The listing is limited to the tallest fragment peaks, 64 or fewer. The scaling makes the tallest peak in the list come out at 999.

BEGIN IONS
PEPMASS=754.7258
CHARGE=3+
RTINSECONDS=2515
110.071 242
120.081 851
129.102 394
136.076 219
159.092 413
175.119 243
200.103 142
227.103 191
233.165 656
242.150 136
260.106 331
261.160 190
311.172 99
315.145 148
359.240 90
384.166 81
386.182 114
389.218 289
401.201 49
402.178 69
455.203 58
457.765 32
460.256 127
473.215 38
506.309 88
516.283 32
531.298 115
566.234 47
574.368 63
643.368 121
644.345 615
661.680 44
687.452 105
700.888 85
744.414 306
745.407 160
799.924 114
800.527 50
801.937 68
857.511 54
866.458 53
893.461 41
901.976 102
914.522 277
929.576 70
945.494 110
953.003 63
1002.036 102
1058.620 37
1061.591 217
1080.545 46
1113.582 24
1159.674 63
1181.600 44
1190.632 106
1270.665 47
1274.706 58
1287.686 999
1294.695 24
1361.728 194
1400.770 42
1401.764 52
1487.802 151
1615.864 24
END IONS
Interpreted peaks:
ion	m/z
y1+	175.12
y3+	359.24
y5+	574.37
y6+	687.45
y8+	929.58
y9+	1058.62
y10+	1159.67
y11+	1274.71
y12+	1361.73
y14++	801.94
y15++	866.46
y16++	901.98
y17++	945.49
y18++	1002.04
b2+	260.11
y16-NH3++	893.46
Interpretation: MQLSAELQSDTEEILSKAIR 99%
Mods: none
Calculated monoisotopic mass: 2261.1573 Da
Explained intensity: 17%
Bond coverage: 14 of 19
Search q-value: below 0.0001
Residues whose order the peaks leave open: M1-Q2, L7-Q8, E13-I14, S16-K17, A18-I19

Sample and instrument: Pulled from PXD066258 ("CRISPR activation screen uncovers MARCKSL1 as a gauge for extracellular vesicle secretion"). Species: Homo sapiens. The protein sample was treated with trypsin for digestion. For these spectra the fragmentation method was HCD.